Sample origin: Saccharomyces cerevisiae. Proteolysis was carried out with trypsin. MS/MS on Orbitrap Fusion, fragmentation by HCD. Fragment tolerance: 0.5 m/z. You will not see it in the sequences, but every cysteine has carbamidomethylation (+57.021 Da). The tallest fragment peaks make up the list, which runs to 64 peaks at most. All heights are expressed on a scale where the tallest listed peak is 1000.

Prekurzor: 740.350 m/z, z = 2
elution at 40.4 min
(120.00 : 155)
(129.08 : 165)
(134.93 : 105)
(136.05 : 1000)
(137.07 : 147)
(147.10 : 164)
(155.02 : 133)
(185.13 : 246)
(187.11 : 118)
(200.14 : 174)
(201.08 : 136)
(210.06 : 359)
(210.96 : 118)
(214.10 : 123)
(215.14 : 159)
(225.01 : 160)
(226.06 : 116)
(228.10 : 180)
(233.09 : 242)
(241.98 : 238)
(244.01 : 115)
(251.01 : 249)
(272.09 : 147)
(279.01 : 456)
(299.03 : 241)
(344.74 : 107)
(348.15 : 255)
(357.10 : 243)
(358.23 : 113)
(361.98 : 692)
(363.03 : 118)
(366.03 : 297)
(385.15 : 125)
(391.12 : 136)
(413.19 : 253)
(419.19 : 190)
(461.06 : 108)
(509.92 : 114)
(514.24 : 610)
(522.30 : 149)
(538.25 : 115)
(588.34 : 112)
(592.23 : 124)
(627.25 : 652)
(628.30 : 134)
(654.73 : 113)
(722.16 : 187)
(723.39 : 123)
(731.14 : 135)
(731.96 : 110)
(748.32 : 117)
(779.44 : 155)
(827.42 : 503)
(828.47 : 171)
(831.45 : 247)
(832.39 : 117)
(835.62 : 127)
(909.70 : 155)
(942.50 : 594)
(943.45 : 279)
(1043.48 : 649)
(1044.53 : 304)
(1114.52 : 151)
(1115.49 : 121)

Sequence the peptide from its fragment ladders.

Precursor at m/z 740.350 and 2+, hence neutral mass 1478.685 Da.

y series, C-terminal residue first, counted from water plus a proton (19.018):
y ion 185.13: +166.11 = a gap of unknown composition
y ion 241.98: +56.85 = G
y ion 299.03: +57.05 = G
y ion 413.19: +114.16 = N
y ion 514.24: +101.05 = T
y ion 627.25: +113.01 = L/I
y ion 827.42: +200.17 = a mass that would fit A + E, or L/I + S, or T + V
y ion 942.50: +115.08 = D
y ion 1043.48: +100.98 = T
y ion 1114.52: +71.04 = A
Subtract the last y ion from the whole peptide (MH+): 365.17 = a gap of unknown composition

Stepping through the b ions from the N-terminus, beginning from a proton (1.007):
b2 279.01: +278.00 = a mass that would fit D + Y, or F + M, or M + M(+15.99)
b3 366.03: +87.02 = S
b5 538.25: +172.22 = a mass that would fit A + T, or D + G

Putting the steps together: <gap 278.00>SATD<gap 200.17>LTNGG<gap 166.11>. This is not a full sequence. Each L may be isoleucine.

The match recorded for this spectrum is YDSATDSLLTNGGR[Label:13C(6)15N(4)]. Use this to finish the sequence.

- YD: calculated 278.090, observed 278.00
- SL: calculated 200.116, observed 200.17
- R[Label:13C(6)15N(4)]: calculated 166.109, observed 166.11
Peptide mass: 1478.688 Da (calculated).

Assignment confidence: 99%
Peaks accounted for: y6 at 627.25, y10 at 1043.48, y5 at 514.24, y9 at 942.50, y8 at 827.42, b2 at 279.01, y10 isotope at 1044.53, b3 at 366.03, y9 isotope at 943.45, b3-18 at 348.15, y4 at 413.19, a2 at 251.01, y1 at 185.13, y3 at 299.03, y2 at 241.98, b4-18 at 419.19, b7-18 at 722.16, y8 isotope at 828.47, y11 at 1114.52, y10^2+ at 522.30, y6 isotope at 628.30, y11 isotope at 1115.49, b5 at 538.25